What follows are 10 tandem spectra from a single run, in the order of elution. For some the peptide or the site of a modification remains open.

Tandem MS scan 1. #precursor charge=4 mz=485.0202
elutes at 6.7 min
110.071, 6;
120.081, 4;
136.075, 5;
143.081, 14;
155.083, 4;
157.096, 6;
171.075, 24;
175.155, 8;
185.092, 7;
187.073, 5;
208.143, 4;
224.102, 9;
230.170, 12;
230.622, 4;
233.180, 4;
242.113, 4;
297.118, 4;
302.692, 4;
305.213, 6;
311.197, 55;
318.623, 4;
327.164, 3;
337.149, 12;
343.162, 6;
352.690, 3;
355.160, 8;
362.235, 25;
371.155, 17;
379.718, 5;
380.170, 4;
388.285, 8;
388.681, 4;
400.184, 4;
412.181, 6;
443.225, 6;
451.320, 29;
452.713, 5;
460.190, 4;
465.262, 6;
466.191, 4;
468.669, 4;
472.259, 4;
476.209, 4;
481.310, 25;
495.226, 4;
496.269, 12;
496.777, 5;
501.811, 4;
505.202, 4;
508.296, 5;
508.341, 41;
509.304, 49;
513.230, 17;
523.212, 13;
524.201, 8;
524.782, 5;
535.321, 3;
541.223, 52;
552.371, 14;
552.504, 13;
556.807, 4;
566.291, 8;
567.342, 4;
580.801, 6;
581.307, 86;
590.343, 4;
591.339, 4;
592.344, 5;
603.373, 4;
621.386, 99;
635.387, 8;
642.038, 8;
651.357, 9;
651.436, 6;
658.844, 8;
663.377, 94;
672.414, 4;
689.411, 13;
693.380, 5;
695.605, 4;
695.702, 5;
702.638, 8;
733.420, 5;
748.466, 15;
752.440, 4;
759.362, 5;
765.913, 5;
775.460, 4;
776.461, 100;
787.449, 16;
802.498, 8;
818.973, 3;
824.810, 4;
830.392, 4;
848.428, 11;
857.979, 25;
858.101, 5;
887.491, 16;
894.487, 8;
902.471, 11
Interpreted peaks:
b5 776.461
y3 621.386
b4 663.377
y9^2+ 581.307
y3^2+ 311.197
int. P(+15.99)GPSGE 541.223
b2 509.304
y2 508.341
y1 451.320
b1 362.235
a2 481.310
int. P(+15.99)G 171.075
int. PSGE 371.155
a5 748.466
int. P(+15.99)G-CO 143.081
y7^2+ 496.269
int. GPS-H2O 224.102
int. P(+15.99)GPS 355.160
a4 635.387
y6 894.487
int. PS 185.092
whole tag 305.213
int. PS-CO 157.096
int. P(+15.99)GPSG 412.181
y8^2+ 524.782
int. GPS 242.113
F immonium 120.081
y3-H2O 603.373
int. PG 155.083
Matches:
1. (+304.21)-GFPGLP(+15.99)GPSGEP(+15.99)GK(+304.21): 90%

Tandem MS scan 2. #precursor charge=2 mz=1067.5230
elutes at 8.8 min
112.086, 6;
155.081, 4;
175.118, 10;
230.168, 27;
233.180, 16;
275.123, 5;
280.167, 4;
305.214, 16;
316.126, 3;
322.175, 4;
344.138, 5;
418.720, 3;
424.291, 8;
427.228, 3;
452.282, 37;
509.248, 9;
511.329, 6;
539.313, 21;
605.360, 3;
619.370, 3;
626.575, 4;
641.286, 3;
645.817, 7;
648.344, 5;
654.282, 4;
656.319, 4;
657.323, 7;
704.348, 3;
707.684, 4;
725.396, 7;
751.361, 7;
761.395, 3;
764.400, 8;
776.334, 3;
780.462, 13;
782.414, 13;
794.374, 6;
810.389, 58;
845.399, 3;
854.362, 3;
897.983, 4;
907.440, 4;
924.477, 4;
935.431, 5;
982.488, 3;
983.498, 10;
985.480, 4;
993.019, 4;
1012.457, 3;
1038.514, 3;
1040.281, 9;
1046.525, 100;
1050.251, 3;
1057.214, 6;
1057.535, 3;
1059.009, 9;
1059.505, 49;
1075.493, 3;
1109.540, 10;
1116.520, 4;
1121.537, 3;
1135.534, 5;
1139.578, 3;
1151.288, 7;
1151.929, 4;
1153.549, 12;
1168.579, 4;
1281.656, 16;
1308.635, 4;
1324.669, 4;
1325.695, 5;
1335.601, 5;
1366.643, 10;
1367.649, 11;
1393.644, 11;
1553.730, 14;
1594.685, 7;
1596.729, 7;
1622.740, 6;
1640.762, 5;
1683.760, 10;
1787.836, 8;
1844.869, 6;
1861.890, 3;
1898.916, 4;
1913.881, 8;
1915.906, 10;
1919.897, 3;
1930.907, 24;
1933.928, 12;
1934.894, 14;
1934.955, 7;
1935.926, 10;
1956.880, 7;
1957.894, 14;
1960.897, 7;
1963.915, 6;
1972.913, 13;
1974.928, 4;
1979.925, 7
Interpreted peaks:
y8 810.389
b1 452.282
b2 539.313
whole tag 305.214
b4 782.414
y1 175.118
precursor-NH3^2+ 1059.009
y5 509.248
a1 424.291
b4-H2O 764.400
b3 725.396
a2 511.329
R-NH3 immonium 112.086
y11-NH3 1135.534
y13-NH3 1335.601
b8 1168.579
b9 1324.669
y6 656.319
b6 982.488
Matches:
1. (+304.21)-FSWGAEGQ(+0.98)RPGFGYGGR: 90%

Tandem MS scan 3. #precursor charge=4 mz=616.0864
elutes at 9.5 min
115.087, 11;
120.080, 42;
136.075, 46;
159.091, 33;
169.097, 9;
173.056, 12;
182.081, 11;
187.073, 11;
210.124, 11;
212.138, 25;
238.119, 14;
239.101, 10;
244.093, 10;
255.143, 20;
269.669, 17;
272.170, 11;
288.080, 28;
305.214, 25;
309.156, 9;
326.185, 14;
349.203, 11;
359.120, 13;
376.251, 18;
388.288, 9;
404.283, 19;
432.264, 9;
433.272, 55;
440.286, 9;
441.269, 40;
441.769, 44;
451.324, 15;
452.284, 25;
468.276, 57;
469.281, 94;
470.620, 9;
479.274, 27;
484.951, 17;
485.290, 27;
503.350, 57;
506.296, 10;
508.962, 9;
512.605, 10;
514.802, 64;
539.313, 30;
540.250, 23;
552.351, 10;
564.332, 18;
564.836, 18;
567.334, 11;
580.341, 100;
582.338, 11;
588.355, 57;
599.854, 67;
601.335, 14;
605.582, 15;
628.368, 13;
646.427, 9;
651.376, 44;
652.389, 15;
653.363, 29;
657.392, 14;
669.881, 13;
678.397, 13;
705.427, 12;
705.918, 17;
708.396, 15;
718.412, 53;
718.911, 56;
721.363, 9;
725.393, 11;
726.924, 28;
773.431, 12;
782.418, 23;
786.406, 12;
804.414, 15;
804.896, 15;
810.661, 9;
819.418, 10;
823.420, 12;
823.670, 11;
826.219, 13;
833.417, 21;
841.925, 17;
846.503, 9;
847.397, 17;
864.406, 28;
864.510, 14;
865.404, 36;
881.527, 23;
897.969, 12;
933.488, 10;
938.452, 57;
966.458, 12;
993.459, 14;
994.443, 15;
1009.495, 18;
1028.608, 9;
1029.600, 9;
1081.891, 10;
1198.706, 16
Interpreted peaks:
b3 580.341
y11^2+ 599.854
y9^2+ 514.802
b7 938.452
b2 433.272
b4 651.376
y8^2+ M+1 441.769
F immonium 120.080
y8^2+ 441.269
int. GDD 288.080
y4 485.290
whole tag 305.214
y8 881.527
y2-NH3 255.143
y10^2+ M+1 564.836
b1 376.251
b8 1009.495
y10^2+ 564.332
y11 1198.706
b5 708.396
y8-NH3 864.510
int. AGDD 359.120
b6 823.420
y2 272.170
y5-NH3 567.334
a3 552.351
y9-NH3^2+ 506.296
int. AGD 244.093
y8-H2O^2+ 432.264
y9 1028.608
Matches:
1. (+304.21)-AGFAGDDAPRAVFPSIVGRPR with an M+1 precursor: 90%

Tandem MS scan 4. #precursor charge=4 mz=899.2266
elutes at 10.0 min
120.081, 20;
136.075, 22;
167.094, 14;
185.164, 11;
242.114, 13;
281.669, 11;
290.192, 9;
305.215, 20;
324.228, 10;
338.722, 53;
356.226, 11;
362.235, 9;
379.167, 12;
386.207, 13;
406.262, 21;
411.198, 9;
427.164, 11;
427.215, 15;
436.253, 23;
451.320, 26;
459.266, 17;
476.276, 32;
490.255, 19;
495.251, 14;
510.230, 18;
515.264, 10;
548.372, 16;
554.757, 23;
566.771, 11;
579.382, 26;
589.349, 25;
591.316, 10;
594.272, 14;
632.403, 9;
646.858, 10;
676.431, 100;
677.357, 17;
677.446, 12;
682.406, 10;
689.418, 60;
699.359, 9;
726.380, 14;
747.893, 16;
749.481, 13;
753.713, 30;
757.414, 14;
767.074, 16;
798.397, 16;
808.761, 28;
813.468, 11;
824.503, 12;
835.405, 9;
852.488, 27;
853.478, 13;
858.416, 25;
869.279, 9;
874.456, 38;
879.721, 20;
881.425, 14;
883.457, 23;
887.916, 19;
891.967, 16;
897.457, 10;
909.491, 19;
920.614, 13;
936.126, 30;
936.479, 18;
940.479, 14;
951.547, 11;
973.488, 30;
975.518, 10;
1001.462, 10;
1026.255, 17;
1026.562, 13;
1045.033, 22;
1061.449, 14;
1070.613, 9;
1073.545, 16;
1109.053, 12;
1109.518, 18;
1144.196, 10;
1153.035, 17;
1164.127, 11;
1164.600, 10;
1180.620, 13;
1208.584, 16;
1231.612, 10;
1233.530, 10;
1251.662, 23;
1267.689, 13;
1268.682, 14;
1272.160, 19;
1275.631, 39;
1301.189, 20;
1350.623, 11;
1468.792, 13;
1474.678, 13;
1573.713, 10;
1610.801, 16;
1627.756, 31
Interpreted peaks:
y3 676.431
b4 689.418
y3^2+ 338.722
b5 852.488
y1 451.320
y2 579.382
b9 1251.662
Y immonium 136.075
whole tag 305.215
F immonium 120.081
b20-H2O^2+ 1208.584
b13-NH3 1610.801
b8 1180.620
b6 951.547
y2^2+ 290.192
Matches:
1. (+304.21)-LGDVYVNDAFGTAHRAHSSMVGVN(+0.98)LPQK(+304.21) with an M+1 precursor: 45%
2. (+304.21)-LGDVYVNDAFGTAHRAHSSMVGVNLPQK(+304.21) with an M+2 precursor: 25%
3. (+304.21)-LGDVYVN(+0.98)DAFGTAHRAHSSMVGVNLPQK(+304.21) with an M+1 precursor: 15%

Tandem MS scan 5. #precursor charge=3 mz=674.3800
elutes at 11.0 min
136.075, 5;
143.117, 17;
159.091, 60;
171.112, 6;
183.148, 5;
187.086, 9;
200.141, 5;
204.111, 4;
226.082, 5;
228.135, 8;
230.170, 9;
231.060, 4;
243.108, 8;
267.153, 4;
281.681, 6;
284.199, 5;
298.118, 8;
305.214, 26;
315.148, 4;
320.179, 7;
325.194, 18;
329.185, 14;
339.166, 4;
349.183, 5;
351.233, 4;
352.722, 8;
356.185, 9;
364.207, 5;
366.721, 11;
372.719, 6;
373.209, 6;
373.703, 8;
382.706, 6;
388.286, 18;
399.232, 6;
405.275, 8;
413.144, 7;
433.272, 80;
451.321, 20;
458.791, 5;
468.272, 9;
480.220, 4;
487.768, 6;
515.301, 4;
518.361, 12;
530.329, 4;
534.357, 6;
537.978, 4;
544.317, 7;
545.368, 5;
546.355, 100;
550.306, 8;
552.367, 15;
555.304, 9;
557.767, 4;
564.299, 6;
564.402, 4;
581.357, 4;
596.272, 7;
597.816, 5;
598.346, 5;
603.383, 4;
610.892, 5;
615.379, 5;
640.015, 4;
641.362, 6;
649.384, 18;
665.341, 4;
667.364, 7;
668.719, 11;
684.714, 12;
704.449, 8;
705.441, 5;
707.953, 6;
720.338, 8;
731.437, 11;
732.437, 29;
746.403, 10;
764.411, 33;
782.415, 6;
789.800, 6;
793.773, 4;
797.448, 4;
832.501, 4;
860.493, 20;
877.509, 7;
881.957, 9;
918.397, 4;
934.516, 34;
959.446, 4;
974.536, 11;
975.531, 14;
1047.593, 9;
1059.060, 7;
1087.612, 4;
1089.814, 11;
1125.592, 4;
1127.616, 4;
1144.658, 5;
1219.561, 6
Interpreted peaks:
b2 546.355
b1 433.272
W immonium 159.091
y6 934.516
y4 764.411
b3 732.437
whole tag 305.214
y1 451.321
b4 860.493
y3 649.384
y3^2+ 325.194
int. LG-CO 143.117
y2 552.367
a2 518.361
b5 974.536
y4-H2O 746.403
y7 1047.593
a3 704.449
int. NL 228.135
int. QN 243.108
y4-H2O^2+ 373.703
a1 405.275
y2-H2O 534.357
int. LG 171.112
y4^2+ 382.706
int. NL-CO 200.141
b7 1144.658
int. LGL 284.199
a4 832.501
b7-NH3 1127.616
b6 1087.612
y7-H2O^2+ 515.301
Matches:
1. (+304.21)-QIWQNLGLDD(-18.01)TK(+304.21): 85%

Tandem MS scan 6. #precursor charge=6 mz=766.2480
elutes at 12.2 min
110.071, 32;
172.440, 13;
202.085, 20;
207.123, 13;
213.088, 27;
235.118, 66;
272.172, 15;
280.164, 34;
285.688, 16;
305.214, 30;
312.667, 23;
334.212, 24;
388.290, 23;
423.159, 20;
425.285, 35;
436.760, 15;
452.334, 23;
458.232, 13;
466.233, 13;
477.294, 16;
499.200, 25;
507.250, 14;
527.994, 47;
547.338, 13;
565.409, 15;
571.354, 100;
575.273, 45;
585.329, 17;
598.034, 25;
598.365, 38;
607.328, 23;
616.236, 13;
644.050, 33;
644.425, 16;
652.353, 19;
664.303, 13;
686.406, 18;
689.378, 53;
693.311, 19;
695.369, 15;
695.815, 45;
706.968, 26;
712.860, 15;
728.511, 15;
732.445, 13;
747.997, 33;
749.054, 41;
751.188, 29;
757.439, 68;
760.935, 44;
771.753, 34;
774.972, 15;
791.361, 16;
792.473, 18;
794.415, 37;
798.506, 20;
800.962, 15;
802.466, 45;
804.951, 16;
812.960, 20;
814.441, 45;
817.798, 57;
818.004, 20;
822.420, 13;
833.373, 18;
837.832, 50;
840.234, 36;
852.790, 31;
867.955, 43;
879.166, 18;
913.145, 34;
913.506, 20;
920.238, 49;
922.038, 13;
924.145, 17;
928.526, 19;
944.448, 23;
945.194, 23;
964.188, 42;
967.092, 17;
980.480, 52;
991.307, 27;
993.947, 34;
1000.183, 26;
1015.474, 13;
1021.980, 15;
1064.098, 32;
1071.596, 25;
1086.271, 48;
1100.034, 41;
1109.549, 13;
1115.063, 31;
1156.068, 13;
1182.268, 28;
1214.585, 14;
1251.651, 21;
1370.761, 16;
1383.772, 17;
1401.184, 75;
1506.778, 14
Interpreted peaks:
y5 571.354
b4 689.378
b9^3+ 527.994
b5 802.466
y7 814.441
b11^3+ M+1 598.365
H immonium 110.071
whole tag 305.214
b11^3+ 598.034
y8 913.506
b2 477.294
y20^2+ 1156.068
Matches:
1. (+304.21)-TAPDLLPHK(+304.21)PLPASAYIEDGRFDLSMPHVQDPSLVR with an M+1 precursor: 90%

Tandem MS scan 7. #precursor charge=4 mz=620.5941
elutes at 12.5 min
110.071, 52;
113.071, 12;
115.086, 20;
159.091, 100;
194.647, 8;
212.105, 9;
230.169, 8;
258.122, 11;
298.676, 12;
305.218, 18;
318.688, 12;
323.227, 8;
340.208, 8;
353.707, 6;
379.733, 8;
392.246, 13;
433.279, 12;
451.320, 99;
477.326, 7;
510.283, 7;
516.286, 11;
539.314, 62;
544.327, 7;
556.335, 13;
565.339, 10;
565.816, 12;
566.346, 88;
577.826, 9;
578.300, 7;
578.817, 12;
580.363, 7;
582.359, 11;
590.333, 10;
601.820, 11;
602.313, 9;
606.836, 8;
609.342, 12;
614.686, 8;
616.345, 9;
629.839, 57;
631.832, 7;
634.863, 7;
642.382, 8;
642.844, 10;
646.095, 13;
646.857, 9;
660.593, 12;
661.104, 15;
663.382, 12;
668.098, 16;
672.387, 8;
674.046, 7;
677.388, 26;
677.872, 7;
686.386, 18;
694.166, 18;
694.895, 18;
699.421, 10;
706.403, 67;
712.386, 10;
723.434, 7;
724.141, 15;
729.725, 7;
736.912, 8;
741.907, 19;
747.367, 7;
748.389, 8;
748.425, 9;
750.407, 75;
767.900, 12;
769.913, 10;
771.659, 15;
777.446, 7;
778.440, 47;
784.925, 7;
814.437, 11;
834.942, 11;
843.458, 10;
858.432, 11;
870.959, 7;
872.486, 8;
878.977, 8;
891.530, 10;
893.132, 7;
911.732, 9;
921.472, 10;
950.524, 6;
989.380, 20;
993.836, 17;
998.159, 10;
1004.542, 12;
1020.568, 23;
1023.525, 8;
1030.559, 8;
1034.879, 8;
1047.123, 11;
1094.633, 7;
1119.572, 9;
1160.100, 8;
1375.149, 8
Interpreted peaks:
W immonium 159.091
y1 451.320
y2 566.346
b2 539.314
b9^2+ 629.839
H immonium 110.071
b5 778.440
b7 1020.568
b10^2+ 686.386
b1 392.246
b12-H2O^2+ 834.942
b6 891.530
Matches:
1. (+304.21)-SFPAAIEHTIQ(+0.98)WARDK(+304.21): 70%
2. (+304.21)-SFPAAIEHTIQWARDK(+304.21) with an M+1 precursor: 20%

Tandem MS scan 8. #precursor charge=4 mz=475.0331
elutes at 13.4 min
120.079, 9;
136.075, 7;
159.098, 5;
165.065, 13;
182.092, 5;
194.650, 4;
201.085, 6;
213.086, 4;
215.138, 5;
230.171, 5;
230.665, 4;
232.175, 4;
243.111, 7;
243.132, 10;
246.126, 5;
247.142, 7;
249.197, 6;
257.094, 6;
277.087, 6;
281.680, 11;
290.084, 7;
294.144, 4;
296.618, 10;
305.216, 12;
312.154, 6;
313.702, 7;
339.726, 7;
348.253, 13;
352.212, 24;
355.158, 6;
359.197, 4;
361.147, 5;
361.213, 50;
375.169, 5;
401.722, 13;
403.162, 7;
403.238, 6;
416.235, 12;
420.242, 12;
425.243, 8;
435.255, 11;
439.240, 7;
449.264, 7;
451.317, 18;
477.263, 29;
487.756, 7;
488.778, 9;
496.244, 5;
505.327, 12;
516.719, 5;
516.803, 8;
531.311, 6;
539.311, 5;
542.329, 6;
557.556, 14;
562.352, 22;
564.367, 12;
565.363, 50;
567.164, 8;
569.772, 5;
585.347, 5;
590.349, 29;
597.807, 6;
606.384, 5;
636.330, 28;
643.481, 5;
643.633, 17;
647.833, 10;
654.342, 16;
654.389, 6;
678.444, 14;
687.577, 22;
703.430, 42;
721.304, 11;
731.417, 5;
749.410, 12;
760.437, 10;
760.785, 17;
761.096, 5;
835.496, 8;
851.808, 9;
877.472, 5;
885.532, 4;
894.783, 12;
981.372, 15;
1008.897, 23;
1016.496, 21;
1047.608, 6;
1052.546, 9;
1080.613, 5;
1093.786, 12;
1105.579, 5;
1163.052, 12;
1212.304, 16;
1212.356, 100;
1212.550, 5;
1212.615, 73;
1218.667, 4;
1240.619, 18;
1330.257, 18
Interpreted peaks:
y2 565.363
b4 703.430
b2 477.263
b3 590.349
a3 562.352
y1 451.317
y3 678.444
b1 420.242
whole tag 305.216
a2 449.264
y3^2+ 339.726
y6 1080.613
b7 1105.579
b8 1218.667
Matches:
1. (+304.21)-DGIILC(+57.02)ELINK(+304.21) with an M+1 precursor: 99%

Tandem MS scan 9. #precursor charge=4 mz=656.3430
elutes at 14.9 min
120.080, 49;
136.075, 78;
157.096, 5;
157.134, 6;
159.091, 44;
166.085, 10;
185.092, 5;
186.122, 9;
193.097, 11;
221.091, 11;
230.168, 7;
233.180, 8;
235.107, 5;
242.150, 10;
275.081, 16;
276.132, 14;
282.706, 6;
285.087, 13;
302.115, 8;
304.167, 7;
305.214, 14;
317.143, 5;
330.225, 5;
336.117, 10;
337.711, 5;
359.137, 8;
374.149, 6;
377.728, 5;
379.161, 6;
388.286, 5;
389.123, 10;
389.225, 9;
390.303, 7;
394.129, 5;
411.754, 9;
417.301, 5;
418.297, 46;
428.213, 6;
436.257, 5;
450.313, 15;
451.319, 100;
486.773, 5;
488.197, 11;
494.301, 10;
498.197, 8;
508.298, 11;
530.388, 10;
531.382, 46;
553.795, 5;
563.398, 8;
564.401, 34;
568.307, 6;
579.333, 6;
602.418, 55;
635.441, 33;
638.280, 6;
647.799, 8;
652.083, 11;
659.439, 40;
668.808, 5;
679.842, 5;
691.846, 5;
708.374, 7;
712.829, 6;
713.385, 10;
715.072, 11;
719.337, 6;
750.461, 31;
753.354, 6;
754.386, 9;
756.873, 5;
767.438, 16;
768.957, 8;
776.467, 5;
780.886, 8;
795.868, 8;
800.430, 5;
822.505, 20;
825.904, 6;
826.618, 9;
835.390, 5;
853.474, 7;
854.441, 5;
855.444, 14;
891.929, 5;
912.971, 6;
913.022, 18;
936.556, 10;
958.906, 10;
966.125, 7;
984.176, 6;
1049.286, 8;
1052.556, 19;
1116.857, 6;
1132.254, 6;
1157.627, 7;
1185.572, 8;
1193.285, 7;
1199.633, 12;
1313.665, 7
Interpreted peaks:
y1 451.319
Y immonium 136.075
b3 602.418
F immonium 120.080
b1 418.297
b2 531.382
W immonium 159.091
b4 659.439
y2 564.401
y3 635.441
y4 750.461
b5 822.505
b7 1052.556
int. NC(+57.02) 275.081
whole tag 305.214
b8 1199.633
int. GY-CO 193.097
precursor-NH3^4+ 652.083
int. GY 221.091
int. NC(+57.02)N 389.123
y5 936.556
int. GYD 336.117
int. LAG 242.150
int. WD 302.115
b9 1313.665
a1 390.303
int. C(+57.02)NV 374.149
y2^2+ 282.706
y12-H2O^2+ 891.929
Matches:
1. (+304.21)-LLAGYDDFNC(+57.02)NVWDALK(+304.21): 99%

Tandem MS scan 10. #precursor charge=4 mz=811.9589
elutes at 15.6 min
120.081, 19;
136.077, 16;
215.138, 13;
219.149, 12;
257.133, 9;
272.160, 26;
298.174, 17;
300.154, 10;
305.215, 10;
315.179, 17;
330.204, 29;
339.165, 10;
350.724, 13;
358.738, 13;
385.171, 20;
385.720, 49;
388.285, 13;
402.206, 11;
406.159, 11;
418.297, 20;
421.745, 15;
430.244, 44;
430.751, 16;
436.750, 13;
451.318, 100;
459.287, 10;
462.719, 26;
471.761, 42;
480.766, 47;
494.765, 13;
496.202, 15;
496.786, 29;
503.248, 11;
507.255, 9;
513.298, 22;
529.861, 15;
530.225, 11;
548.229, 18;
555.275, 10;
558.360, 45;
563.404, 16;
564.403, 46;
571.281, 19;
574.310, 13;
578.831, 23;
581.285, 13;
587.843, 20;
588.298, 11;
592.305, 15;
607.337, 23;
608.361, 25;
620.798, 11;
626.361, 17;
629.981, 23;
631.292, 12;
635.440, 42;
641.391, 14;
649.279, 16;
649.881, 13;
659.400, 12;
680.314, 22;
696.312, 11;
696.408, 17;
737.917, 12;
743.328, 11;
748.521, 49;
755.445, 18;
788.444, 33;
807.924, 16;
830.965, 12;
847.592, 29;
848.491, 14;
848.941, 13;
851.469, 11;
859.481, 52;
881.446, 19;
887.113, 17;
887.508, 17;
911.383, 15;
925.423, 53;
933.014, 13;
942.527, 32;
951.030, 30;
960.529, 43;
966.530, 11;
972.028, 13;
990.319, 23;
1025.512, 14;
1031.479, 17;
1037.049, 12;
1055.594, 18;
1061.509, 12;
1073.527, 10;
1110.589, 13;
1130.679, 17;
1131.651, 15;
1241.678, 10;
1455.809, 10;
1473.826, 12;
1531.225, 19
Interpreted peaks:
y1 451.318
b6 859.481
y4 748.521
y2 564.403
b3 558.360
b7 960.529
y3 635.440
b5 788.444
b7-H2O 942.527
y14^2+ 951.030
y5 847.592
int. ITG 272.160
int. EPGT 385.171
int. PGTEY 548.229
b8-H2O 1055.594
Y immonium 136.077
int. PGTEYT 649.279
b4-H2O 641.391
b4 659.400
b12-H2O 1455.809
whole tag 305.215
int. GLE 300.154
b2 459.287
Matches:
1. (+304.21)-PGVTEATITGLEPGTEYTIYVIALK(+304.21): 99%

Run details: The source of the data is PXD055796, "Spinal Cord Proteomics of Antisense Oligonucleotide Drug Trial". The sample is from Homo sapiens. Post-mortem spinal cord tissue from C9orf72 ALS patients treated with the antisense oligonucleotide BIIB078, untreated C9orf72 ALS cases and controls was profiled by global proteomics to assess target engagement and proteome changes. Samples were TMT-multiplexed in two batches, each fractionated offline by high-pH reversed-phase chromatography. The protease here was trypsin. Instrument: Orbitrap Astral; fragmentation: HCD.